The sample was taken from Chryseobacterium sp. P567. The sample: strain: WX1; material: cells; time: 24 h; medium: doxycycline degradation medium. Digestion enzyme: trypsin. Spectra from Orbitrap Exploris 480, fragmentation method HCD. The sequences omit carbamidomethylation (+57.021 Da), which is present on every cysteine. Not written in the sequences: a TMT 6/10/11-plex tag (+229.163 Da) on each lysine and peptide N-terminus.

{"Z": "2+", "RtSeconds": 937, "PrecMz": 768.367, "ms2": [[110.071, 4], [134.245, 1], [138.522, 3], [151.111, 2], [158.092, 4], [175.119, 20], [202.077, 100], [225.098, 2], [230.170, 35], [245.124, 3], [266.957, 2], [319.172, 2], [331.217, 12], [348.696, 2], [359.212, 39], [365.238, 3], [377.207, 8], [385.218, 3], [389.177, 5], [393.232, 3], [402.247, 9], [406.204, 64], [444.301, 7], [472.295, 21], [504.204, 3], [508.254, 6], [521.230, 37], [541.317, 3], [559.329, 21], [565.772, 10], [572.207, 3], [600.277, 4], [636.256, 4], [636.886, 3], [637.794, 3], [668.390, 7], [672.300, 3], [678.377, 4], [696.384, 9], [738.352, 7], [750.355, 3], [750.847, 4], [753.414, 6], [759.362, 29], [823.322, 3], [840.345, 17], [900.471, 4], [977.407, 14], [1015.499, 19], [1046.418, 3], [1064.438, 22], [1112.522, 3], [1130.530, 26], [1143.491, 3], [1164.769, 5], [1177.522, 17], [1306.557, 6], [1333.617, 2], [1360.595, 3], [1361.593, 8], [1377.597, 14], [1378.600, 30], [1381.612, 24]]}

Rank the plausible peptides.
EISHGFDDSGSR
Confidence: 99%
Also possible: -

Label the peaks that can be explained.
110.071 -> immonium H, 158.092 -> y1-NH3, 175.119 -> y1, 225.098 -> internal-SH, 230.170 -> cleaved tag, 245.124 -> y2-NH3, 319.172 -> y3, 331.217 -> a1, 359.212 -> b1, 389.177 -> y4-NH3, 406.204 -> y4, 444.301 -> a2, 472.295 -> b2, 504.204 -> y5-NH3, 508.254 -> b7²⁺, 521.230 -> y5, 541.317 -> b3-H2O, 559.329 -> b3, 565.772 -> b8²⁺, 600.277 -> b9-H2O²⁺, 636.256 -> y6, 637.794 -> b10²⁺, 668.390 -> a4, 672.300 -> b11-H2O²⁺, 678.377 -> b4-H2O, 696.384 -> b4, 753.414 -> b5, 759.362 -> precursor-H2O²⁺, 823.322 -> y8-NH3, 840.345 -> y8, 900.471 -> b6, 977.407 -> y9, 1015.499 -> b7, 1046.418 -> y10-H2O, 1064.438 -> y10, 1112.522 -> b8-H2O, 1130.530 -> b8, 1177.522 -> y11

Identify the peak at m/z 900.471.
For m/z 900.471, the assignment is b6: the first 6 residues (EISHGF), charge 1+.